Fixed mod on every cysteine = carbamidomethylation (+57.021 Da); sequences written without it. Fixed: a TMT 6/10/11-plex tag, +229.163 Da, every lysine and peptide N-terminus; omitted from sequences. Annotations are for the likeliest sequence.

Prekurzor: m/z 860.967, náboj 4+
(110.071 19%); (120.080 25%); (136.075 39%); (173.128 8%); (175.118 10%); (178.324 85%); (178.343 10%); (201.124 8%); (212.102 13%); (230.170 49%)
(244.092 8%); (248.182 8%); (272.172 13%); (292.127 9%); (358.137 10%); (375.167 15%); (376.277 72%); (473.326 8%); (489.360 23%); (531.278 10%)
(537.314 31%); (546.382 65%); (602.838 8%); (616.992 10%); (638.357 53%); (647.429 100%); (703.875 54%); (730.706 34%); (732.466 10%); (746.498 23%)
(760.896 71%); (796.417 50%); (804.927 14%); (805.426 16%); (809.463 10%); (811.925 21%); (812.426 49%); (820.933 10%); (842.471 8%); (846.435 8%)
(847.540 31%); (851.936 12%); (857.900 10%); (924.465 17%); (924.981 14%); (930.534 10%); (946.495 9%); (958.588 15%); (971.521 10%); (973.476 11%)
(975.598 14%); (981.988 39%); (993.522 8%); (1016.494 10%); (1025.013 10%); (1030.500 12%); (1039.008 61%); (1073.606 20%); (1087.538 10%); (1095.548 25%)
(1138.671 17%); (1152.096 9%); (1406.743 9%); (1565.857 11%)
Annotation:
  376.28 y1
  489.36 y2
  546.38 y3
  647.43 y4
  746.50 y5
  847.54 y6
  975.60 y7
  1138.67 y8
  958.59 b4
  537.31 b5(2+)
  602.84 b6(2+)
  638.36 b7(2+)
  1406.74 b8
  703.88 b8(2+)
  760.90 b9(2+)
  796.42 b10(2+)
  924.47 b12(2+)
  981.99 b13(2+)
  1039.01 b14(2+)
  1095.55 b15(2+)
  1152.10 b16(2+)
  851.94 b11-NH3(2+)
  973.48 b13-NH3(2+)
  1030.50 b14-NH3(2+)
  173.13 internal-TV-CO
  201.12 internal-TV
  244.09 internal-QD
  292.13 internal-YQ
  358.14 internal-QDN
  136.08 imm Y
  230.17 tag ion
Proposed peptide: LKEEDMAMNAQQDNILYQTVTGLK, probability 99%
Monoisotopic mass: 3439.8300 Da
Explained intensity: 64%
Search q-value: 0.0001
Protein's organism: Homo sapiens

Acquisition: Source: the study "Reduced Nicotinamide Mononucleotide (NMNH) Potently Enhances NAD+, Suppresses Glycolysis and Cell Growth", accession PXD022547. Taxonomy: Homo sapiens. Sample conditions: material: cultured cells. Peptides were generated by digestion with trypsin. Run on Orbitrap Fusion Lumos, fragmented with HCD.